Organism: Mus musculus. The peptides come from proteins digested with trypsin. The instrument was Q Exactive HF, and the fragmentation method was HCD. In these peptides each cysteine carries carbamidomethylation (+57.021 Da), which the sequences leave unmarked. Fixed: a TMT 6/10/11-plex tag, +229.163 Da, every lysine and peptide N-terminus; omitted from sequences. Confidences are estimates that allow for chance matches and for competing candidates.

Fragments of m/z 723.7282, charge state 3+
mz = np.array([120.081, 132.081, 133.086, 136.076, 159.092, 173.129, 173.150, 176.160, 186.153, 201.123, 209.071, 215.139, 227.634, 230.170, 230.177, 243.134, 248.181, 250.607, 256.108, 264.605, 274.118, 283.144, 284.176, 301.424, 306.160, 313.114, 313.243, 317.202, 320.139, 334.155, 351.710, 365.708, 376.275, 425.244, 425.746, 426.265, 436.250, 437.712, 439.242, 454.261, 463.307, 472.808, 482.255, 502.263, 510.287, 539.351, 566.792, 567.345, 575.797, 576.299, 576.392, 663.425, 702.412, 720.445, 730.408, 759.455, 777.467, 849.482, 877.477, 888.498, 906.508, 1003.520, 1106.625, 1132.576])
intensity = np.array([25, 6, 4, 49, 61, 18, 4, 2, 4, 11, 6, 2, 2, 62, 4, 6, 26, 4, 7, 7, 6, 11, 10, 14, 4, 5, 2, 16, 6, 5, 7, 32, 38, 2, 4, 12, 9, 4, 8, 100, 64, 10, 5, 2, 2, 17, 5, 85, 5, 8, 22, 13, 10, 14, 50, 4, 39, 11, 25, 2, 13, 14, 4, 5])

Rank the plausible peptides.
SHIYFWSLEGGSLSK (99%)

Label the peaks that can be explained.
120.081 -> immonium F | 136.076 -> immonium Y | 159.092 -> immonium W | 173.129 -> internal SL-CO | 201.123 -> internal SL | 215.139 -> internal LE-CO | 227.634 -> b2++ | 230.170 -> whole tag | 243.134 -> internal LE | 256.108 -> internal WS-H2O | 274.118 -> internal WS | 284.176 -> b3++ | 306.160 -> internal FW-CO | 317.202 -> b1 | 334.155 -> internal FW | 365.708 -> b4++ | 376.275 -> y1 | 426.265 -> a2 | 436.250 -> b2-H2O | 439.242 -> b5++ | 454.261 -> b2 | 463.307 -> y2 | 539.351 -> a3 | 566.792 -> b7-H2O++ | 567.345 -> b3 | 575.797 -> b7++ | 576.392 -> y3 | 663.425 -> y4 | 702.412 -> a4 | 720.445 -> y5 | 730.408 -> b4 | 759.455 -> y6-H2O | 777.467 -> y6 | 849.482 -> a5 | 877.477 -> b5 | 888.498 -> y7-H2O | 906.508 -> y7 | 1106.625 -> y9 | 1132.576 -> b7-H2O